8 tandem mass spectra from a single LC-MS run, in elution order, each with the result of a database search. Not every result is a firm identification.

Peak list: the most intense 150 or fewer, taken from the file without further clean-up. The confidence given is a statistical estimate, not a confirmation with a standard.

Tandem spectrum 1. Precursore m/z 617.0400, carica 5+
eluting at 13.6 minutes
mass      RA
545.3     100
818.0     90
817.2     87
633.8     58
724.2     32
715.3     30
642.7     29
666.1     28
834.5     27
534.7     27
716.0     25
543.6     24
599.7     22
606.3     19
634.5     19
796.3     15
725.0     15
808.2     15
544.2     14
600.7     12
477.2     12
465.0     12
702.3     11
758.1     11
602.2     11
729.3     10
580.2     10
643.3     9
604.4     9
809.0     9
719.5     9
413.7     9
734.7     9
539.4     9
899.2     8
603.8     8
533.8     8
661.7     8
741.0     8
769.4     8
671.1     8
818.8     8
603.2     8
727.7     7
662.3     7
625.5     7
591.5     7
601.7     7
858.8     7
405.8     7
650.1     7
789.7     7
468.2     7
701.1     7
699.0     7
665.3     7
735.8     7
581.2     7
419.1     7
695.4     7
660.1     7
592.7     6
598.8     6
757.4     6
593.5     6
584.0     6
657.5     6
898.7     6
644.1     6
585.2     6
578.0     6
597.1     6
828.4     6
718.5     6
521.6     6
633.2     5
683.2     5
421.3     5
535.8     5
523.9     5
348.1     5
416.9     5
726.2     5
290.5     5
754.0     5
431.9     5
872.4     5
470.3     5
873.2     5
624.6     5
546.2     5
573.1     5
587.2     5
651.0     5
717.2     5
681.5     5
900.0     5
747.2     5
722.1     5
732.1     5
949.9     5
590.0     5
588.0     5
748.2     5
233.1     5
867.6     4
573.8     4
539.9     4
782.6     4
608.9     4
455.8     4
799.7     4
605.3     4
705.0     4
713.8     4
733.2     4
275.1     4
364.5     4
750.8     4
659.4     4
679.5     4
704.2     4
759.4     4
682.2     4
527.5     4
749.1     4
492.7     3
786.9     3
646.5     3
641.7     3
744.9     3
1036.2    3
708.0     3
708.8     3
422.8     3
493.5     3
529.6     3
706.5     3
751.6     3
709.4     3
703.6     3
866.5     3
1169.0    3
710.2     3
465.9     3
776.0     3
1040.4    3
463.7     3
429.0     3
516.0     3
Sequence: RM[Oxidation]DDHGLSGTPTYPEDHDDDDDDGDHH picked at isotope +1 (90%)
Theoretical neutral mass: 3079.1394 Da
Neutral mass: 3080.164 Da (M+1 peak)
Identified fragments: 580.2 y5, 1040.4 y9, 817.2 y14²⁺, 545.3 y14³⁺, 899.2 y15²⁺, 599.7 y15³⁺, 419.1 b3, 543.6 b10²⁺, 724.2 b13²⁺, 719.5 b19³⁺, 796.3 b21³⁺, 834.5 b22³⁺, 808.2 y14-H2O²⁺, 715.3 b13-H2O²⁺, 465.0 b8²⁺ or y4, 642.7 b12²⁺ or b17³⁺

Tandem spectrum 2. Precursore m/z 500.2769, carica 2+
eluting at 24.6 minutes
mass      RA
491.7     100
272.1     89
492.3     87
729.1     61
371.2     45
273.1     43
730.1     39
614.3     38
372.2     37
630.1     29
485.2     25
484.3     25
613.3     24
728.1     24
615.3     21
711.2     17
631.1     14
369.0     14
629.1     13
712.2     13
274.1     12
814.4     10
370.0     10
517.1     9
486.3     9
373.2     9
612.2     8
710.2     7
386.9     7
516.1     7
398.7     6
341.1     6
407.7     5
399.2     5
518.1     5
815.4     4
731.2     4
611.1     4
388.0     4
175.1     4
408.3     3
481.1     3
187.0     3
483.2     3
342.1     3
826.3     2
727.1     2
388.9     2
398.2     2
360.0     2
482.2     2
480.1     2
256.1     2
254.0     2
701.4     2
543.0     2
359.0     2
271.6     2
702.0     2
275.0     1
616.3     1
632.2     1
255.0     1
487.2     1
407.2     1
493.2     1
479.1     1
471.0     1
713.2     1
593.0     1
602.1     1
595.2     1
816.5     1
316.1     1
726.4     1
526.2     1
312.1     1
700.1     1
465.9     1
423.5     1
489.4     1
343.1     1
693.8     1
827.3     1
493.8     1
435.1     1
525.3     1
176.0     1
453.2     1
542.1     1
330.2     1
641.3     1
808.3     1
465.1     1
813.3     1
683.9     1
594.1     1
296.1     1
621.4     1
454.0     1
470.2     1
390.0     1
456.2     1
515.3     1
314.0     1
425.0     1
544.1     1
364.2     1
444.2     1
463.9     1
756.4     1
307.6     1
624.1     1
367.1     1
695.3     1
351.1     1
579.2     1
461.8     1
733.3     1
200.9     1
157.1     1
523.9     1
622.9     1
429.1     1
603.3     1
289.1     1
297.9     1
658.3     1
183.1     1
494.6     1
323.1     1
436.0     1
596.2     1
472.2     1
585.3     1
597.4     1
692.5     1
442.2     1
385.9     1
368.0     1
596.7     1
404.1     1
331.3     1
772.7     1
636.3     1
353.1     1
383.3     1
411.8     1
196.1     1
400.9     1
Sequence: ADSLELVPR (99%)
Theoretical neutral mass: 998.5397 Da
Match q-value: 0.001
Neutral mass: 998.539 Da
Identified fragments: 175.1 y1, 272.1 y2, 371.2 y3, 484.3 y4, 613.3 y5, 187.0 b2, 516.1 b5, 629.1 b6, 611.1 b6-H2O

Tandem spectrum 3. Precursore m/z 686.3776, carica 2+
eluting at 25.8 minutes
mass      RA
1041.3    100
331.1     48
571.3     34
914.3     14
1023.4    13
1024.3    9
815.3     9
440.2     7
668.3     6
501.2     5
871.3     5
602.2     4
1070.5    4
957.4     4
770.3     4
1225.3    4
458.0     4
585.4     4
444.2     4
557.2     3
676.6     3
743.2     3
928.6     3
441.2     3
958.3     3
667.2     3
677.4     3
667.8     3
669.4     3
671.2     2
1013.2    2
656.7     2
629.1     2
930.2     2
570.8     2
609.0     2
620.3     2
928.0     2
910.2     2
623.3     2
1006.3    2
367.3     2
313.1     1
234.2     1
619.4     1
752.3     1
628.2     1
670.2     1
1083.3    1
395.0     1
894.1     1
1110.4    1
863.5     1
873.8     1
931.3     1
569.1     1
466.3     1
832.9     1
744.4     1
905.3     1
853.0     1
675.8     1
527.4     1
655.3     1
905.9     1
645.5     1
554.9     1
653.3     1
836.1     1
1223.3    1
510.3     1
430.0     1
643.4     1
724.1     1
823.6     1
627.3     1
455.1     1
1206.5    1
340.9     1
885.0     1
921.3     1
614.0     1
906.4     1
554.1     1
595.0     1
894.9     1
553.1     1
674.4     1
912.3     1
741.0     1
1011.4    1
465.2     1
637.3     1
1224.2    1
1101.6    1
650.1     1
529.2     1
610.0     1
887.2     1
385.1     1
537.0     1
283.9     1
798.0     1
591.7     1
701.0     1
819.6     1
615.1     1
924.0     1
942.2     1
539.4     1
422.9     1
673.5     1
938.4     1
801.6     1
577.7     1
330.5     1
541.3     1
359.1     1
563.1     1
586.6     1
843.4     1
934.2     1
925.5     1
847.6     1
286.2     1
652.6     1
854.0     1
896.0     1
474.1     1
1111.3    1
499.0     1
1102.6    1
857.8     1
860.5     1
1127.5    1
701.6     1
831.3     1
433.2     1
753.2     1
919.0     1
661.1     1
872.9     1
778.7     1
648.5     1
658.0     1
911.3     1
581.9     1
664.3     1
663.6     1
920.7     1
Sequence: DSVGVVNVTGIPSK (99%)
Theoretical neutral mass: 1370.7405 Da
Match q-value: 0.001
Neutral mass: 1370.741 Da
Identified fragments: 331.1 y3, 444.2 y4, 501.2 y5, 602.2 y6, 815.3 y8, 914.3 y9, 1070.5 y11, 585.4 y12²⁺, 458.0 b5, 557.2 b6, 671.2 b7, 770.3 b8, 871.3 b9, 1041.3 b11, 440.2 b5-H2O, 1023.4 b11-H2O, 441.2 b5-H2O+i, 1024.3 b11-H2O+i

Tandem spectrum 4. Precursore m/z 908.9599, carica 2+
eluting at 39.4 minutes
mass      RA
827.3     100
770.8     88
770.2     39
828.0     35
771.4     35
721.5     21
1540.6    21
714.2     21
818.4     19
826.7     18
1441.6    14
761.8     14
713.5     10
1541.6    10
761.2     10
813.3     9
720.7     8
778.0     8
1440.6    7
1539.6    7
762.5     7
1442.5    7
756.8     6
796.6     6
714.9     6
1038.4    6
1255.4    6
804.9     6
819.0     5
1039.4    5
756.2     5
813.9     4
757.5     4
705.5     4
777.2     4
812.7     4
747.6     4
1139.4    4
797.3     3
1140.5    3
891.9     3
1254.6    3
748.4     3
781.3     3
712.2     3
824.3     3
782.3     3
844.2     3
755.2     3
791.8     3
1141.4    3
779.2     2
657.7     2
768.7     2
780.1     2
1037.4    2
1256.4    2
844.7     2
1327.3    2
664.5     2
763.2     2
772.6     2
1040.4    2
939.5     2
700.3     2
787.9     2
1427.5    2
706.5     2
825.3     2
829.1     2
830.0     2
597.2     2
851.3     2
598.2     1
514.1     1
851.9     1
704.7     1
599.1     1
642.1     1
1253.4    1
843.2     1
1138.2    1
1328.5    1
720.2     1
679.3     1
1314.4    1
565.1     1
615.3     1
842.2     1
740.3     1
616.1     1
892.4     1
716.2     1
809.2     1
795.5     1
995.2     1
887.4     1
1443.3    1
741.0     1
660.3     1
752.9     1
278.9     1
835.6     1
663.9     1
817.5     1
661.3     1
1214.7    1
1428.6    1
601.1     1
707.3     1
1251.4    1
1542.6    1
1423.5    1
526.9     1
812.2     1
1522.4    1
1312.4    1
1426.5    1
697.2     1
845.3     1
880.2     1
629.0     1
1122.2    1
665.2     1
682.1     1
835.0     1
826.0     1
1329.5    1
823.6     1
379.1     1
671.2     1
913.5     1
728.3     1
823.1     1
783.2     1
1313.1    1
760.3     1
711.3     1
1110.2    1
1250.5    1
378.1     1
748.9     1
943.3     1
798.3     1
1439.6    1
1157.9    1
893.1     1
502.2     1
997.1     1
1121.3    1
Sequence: IIAGHPAYDVTDGEVLF (40%)
Neutral mass: 1815.905 Da
Identified fragments: 1037.4 b10, 720.7 b14²⁺, 770.2 b15²⁺, 826.7 b16²⁺, 762.5 y7-H2O, 1139.4 y10-H2O

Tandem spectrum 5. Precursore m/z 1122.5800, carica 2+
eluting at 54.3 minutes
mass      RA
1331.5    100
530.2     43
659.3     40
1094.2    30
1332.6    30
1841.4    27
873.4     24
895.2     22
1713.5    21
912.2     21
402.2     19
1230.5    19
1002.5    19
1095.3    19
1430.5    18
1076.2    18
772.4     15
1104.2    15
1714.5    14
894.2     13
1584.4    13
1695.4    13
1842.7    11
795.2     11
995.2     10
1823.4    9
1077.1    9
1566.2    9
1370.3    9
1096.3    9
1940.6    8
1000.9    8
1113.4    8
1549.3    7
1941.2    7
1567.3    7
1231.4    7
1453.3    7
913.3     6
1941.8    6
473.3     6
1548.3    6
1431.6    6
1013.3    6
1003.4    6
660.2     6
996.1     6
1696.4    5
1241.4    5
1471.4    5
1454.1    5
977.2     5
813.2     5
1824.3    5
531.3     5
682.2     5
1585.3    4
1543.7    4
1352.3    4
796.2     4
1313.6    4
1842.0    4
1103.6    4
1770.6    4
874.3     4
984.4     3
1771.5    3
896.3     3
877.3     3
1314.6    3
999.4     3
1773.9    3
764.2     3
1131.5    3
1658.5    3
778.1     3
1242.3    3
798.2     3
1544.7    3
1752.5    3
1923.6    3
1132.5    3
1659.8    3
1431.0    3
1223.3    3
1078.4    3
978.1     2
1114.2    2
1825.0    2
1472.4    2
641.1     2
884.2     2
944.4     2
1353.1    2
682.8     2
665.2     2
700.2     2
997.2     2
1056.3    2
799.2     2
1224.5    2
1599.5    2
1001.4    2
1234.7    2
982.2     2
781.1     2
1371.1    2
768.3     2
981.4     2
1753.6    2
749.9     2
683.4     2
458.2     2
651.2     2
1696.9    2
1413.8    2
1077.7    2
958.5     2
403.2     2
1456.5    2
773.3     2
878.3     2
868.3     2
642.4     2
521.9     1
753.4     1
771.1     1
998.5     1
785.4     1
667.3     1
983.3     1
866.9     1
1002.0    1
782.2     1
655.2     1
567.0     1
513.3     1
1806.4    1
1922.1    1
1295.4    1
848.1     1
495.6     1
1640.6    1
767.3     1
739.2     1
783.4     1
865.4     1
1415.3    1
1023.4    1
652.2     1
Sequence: EILNDDLVTVEETLEGAVQR picked at isotope +1 (99%)
Theoretical neutral mass: 2242.1329 Da
Neutral mass: 2243.145 Da (M+1 peak)
Identified fragments: 402.2 y3, 473.3 y4, 530.2 y5, 659.3 y6, 772.4 y7, 873.4 y8, 1002.5 y9, 1131.5 y10, 1230.5 y11, 1331.5 y12, 1430.5 y13, 1543.7 y14, 1773.9 y16, 944.4 y17²⁺, 1000.9 y18²⁺, 700.2 b6, 813.2 b7, 912.2 b8, 1013.3 b9, 1241.4 b11, 1370.3 b12, 1713.5 b15, 1770.6 b16, 984.4 y9-H2O, 1313.6 y12-H2O, 682.2 b6-H2O, 795.2 b7-H2O, 894.2 b8-H2O, 895.2 b8-NH3, 995.2 b9-H2O, 884.2 a8, 403.2 y3+i, 531.3 y5+i, 660.2 y6+i, 773.3 y7+i, 874.3 y8+i, 896.3 b8-NH3+i, 913.3 b8+i, 996.1 b9-H2O+i, 1003.4 y9+i, 1132.5 y10+i, 1231.4 y11+i, 1242.3 b11+i, 1332.6 y12+i, 1371.1 b12+i, 1544.7 y14+i, 1714.5 b15+i, 1771.5 b16+i

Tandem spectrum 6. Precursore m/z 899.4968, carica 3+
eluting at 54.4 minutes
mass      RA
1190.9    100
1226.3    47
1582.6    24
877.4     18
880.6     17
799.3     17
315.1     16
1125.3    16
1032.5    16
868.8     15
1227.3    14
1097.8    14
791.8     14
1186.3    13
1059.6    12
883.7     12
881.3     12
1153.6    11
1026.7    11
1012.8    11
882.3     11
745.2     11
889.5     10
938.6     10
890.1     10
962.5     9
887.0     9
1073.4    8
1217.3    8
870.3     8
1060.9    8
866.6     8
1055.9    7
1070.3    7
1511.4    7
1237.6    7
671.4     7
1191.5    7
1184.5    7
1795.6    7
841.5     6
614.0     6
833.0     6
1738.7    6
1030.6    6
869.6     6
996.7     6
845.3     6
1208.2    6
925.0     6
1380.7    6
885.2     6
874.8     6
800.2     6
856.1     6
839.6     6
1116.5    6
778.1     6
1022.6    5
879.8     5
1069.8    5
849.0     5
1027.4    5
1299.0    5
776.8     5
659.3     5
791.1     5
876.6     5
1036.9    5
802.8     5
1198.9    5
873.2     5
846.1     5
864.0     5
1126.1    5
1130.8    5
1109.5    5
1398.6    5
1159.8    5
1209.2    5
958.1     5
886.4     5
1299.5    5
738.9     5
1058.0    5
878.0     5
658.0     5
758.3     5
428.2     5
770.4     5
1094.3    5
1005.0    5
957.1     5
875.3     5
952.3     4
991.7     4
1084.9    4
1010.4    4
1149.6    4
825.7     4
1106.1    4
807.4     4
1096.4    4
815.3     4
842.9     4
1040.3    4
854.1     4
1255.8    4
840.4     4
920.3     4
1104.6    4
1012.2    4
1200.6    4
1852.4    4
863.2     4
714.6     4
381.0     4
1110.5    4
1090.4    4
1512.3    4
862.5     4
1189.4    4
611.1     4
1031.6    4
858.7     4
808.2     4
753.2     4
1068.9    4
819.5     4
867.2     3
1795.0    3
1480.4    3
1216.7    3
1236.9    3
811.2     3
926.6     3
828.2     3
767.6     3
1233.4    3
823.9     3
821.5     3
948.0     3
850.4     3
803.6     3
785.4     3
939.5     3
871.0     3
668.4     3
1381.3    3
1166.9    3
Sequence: AVDSAITSDAAAIIVIAGVGGATGSVIAPK picked at isotope +1 (90%)
Theoretical neutral mass: 2694.4804 Da
Neutral mass: 2695.469 Da (M+1 peak)
Identified fragments: 315.1 y3, 428.2 y4, 671.4 y7, 1184.5 y14, 658.0 b7, 745.2 b8, 1073.4 b12, 1186.3 b13, 1299.5 b14, 1398.6 b15, 1582.6 b17, 791.8 b17²⁺, 1738.7 b19, 962.5 b22²⁺, 1012.8 b23²⁺, 1190.9 b27²⁺, 1226.3 b28²⁺, 889.5 b20-H2O²⁺, 1032.5 b24-H2O²⁺, 1153.6 y26-NH3²⁺ or y26-H2O²⁺

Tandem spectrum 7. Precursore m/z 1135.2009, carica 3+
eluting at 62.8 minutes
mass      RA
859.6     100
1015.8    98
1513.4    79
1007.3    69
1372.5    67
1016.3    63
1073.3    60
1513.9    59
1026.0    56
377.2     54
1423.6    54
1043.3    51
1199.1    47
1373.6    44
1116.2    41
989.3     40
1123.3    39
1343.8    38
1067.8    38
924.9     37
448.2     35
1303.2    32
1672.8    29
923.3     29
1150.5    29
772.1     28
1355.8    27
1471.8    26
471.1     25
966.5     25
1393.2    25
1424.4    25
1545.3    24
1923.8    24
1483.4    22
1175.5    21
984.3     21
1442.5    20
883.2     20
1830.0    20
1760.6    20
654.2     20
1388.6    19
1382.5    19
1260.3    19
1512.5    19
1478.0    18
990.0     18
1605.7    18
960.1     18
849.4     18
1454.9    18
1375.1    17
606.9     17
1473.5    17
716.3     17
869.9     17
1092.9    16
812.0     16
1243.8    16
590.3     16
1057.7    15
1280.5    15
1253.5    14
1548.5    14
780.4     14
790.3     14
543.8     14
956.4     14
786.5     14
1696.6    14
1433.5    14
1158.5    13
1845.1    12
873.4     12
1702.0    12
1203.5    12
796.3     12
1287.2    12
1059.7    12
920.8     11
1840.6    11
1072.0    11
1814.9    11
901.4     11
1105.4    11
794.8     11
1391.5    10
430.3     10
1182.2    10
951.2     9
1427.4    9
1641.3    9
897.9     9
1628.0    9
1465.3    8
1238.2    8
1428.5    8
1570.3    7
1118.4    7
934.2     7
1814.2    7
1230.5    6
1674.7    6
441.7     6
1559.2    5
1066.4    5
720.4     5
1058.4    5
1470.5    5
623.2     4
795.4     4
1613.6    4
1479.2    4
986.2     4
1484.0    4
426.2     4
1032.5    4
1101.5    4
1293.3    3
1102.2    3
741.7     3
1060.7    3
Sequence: ANDEQASTVEDVIVTIEDVQQQAEEAAAASDR picked at isotope +1 (99%)
Theoretical neutral mass: 3401.5706 Da
Neutral mass: 3402.581 Da (M+1 peak)
Identified fragments: 377.2 y3, 448.2 y4, 590.3 y6, 790.3 y8, 1118.4 y11, 1473.5 y14, 794.8 y15²⁺, 859.6 y16²⁺, 966.5 y18²⁺, 1015.8 y19²⁺, 1423.6 y27²⁺, 716.3 b7, 1372.5 b13, 1471.8 b14, 1814.9 b17, 1442.5 b27²⁺, 1513.4 b29²⁺, 901.4 y9-H2O, 1101.5 y11-NH3, 1605.7 b31-H2O²⁺, 430.3 b4 or y4-H2O, 1373.6 b13+i

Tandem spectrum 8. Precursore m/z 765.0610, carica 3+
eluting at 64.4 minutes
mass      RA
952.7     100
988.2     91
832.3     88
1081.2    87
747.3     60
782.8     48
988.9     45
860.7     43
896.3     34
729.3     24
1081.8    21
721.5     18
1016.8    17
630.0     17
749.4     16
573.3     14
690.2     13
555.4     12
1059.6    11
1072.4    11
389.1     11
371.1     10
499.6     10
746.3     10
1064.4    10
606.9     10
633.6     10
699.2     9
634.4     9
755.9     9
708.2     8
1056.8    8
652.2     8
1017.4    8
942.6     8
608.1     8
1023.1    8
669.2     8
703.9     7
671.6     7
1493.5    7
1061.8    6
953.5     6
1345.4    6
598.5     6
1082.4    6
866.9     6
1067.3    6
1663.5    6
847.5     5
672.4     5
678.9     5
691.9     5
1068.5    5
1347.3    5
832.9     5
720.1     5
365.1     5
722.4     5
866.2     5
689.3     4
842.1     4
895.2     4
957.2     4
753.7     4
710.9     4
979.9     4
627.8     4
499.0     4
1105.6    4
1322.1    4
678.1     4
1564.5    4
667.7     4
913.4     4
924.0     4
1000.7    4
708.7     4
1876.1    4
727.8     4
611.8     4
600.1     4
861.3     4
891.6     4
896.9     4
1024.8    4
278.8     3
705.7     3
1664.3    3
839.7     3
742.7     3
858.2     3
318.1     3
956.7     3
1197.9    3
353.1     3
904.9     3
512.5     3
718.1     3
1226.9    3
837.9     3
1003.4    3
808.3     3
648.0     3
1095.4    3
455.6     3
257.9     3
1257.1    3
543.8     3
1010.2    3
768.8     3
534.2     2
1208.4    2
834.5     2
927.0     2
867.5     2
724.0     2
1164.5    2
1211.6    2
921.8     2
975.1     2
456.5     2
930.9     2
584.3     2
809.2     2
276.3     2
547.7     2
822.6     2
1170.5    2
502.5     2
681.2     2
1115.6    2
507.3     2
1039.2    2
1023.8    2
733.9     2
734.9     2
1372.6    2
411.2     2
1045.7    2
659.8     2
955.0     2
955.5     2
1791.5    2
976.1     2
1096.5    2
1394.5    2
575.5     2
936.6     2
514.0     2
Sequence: GGGDPAGANADALAEIIAVGALAGEI (90%)
Theoretical neutral mass: 2292.1598 Da
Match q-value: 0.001
Neutral mass: 2292.161 Da
Identified fragments: 318.1 y3, 389.1 y4, 573.3 y6, 630.0 y7, 729.3 y8, 913.4 y10, 1067.3 b13, 1493.5 b17, 747.3 b17²⁺, 782.8 b18²⁺, 832.3 b19²⁺, 860.7 b20²⁺, 896.3 b21²⁺, 952.7 b22²⁺, 988.2 b23²⁺, 1016.8 b24²⁺, 1081.2 b25²⁺, 371.1 y4-H2O, 1072.4 b25-H2O²⁺

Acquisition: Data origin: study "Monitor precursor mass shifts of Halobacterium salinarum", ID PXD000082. Organisms in this study: Halobacterium salinarum and Homo sapiens. The study monitors systematic precursor mass shifts in high-resolution LC-MS/MS proteomics data, using tryptic digests of Halobacterium salinarum NRC-1 lysates, including a gas vesicle-depleted lysate, and human lung adenocarcinoma cell line lysates. This run is a gas vesicle-depleted lysate of H. salinarum NRC-1. Sample conditions: strain: NRC-1; material: gas vesicle-depleted cell lysate; medium: complex Halobacterium medium with trace metals (CM+). The proteins were cleaved with trypsin. Setup: LTQ Orbitrap, CID. Fragment m/z values are accurate only to about 0.5.